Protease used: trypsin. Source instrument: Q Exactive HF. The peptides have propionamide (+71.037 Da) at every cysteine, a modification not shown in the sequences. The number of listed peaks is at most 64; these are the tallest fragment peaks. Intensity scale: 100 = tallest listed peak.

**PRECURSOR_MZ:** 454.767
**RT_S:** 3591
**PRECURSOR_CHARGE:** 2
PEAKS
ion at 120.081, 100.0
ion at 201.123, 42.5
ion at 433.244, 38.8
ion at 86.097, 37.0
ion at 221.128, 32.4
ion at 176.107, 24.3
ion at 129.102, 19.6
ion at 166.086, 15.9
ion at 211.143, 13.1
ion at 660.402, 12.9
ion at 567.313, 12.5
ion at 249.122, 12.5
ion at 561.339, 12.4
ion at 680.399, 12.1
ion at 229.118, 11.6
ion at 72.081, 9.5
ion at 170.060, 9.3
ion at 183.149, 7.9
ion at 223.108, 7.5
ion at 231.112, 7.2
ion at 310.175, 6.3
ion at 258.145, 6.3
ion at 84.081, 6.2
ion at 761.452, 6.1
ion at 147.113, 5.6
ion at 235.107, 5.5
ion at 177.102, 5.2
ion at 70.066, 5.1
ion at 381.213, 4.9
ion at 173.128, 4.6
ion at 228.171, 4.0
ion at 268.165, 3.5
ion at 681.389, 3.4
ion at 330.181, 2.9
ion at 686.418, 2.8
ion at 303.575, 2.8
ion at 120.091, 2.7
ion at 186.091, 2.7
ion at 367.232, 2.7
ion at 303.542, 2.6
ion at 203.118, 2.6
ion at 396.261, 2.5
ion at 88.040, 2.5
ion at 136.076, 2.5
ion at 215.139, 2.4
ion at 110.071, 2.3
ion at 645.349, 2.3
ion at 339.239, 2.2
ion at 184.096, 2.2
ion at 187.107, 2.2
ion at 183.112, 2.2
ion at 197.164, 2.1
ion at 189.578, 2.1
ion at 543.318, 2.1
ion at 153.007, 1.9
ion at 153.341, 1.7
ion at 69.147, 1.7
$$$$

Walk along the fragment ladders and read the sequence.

The precursor's neutral mass is 907.519 Da, given m/z 454.767 and charge 2+.

Reading the y ions from the C-terminus, with water plus a proton (19.018) as the start:
y1 166.086: +147.068 = F
y2 223.108: +57.022 = G
y4 433.244: +210.136 = possibly L/I + P
y5 561.339: +128.095 = K
y6 660.402: +99.063 = V
y7 761.452: +101.050 = T
MH+ - last y ion: 147.07 = F

b ladder, read from the N-terminal end, beginning with a proton (1.007):
b2 249.122: +248.115 = possibly F + T
b? 686.418: +437.296 = unidentified residues
Taking water and the last b ion from MH+ leaves 204.10 = possibly F + G

That gives FTVK[210.136 Da]GF; these steps do not settle the rest.

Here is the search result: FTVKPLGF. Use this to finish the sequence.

210.136 Da is PL, whose residues add up to 210.137.
The whole peptide comes to 907.517 Da, against 907.519 measured.

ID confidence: 0.99
Peak assignments: 70.066 [imm P] | 72.081 [imm V] | 84.081 [imm K-NH3] | 86.097 [imm L/I] | 120.081 [imm F] | 166.086 [y1] | 173.128 [internal TV-CO] | 183.112 [internal TV-H2O] | 183.149 [internal PL-CO] | 201.123 [internal TV] | 211.143 [internal PL] | 221.128 [a2] | 223.108 [y2] | 228.171 [internal VK] | 231.112 [b2-H2O] | 249.122 [b2] | 268.165 [internal PLG] | 330.181 [b3-H2O] | 339.239 [internal KPL] | 396.261 [internal KPLG] | 433.244 [y4] | 561.339 [y5] | 660.402 [y6] | 686.418 [b6] | 761.452 [y7]